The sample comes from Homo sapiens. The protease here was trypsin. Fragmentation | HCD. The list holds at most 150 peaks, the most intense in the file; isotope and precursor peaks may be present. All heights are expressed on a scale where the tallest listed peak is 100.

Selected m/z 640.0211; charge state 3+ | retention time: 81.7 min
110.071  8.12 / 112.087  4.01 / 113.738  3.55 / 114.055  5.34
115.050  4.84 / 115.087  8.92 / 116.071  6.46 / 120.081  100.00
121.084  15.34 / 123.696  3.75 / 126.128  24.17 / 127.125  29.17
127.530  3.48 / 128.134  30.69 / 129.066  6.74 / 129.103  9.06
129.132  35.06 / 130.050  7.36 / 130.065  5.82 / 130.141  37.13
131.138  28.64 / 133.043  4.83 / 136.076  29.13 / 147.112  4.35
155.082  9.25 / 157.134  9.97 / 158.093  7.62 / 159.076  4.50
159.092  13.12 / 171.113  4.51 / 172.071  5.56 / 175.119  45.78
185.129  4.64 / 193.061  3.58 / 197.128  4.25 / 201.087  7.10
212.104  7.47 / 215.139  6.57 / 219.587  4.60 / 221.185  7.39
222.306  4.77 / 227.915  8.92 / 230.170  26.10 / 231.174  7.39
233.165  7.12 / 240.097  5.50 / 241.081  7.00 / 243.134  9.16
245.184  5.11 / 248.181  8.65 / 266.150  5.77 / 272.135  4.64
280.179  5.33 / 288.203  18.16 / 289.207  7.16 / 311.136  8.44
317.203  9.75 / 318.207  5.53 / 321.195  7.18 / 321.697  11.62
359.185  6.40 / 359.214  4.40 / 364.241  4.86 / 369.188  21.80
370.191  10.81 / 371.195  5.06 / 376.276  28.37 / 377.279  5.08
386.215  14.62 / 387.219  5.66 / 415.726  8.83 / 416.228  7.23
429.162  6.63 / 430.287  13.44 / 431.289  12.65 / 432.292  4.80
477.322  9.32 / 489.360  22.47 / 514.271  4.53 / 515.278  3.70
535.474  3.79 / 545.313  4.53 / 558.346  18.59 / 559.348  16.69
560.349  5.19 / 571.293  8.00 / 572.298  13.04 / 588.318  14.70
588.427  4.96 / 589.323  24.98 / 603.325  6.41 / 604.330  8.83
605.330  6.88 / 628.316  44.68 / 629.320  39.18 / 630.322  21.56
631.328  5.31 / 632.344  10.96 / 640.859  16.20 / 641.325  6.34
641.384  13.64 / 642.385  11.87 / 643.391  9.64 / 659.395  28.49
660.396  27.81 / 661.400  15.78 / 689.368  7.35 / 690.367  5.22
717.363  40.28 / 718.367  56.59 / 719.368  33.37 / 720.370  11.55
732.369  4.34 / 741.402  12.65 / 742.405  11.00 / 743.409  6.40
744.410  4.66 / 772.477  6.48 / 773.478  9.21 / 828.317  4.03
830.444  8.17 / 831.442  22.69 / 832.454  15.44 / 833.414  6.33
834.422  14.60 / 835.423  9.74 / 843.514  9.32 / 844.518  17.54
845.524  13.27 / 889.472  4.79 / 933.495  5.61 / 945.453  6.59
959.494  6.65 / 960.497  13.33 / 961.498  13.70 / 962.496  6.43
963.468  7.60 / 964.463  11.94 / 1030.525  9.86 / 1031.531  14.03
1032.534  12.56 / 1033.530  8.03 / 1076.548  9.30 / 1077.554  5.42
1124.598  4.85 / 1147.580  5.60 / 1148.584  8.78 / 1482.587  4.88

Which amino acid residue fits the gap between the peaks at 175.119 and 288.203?
The peaks are 113.084 apart, matching leucine or isoleucine (L/I) with residue mass 113.084.

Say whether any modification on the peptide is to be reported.
Yes. Present: a TMT 6/10/11-plex tag on the N-terminus.

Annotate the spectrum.
y1 +R	175.119
y2 +L	288.203
y4 +WE	603.325
y5 +E	732.369
y6 +T	833.414
b1 +[+229.1629]-S	317.203
b2 +L	430.287
b3 +Q	558.346
b4 +T	659.395
b5 +L	772.477
b6 +A	843.514
y1-NH3	158.093
imm(R-NH3)	112.087
imm(W)	159.092
tag ion	230.170
tag reporter	126.128
tag reporter	127.125
tag reporter	128.134
tag reporter	129.132
tag reporter	130.141
tag reporter	131.138
tag ion 13C	231.174
y2 13C	289.207

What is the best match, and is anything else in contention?
[+229.1629]-SLQTLALETEWELR
P(correct): 99%
Alternative assignments: nothing close

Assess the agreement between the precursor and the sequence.
The theoretical value, m/z 640.0210, yields a relative error of +0.2 ppm.

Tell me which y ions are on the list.
y1, y2, y4, y5 and y6.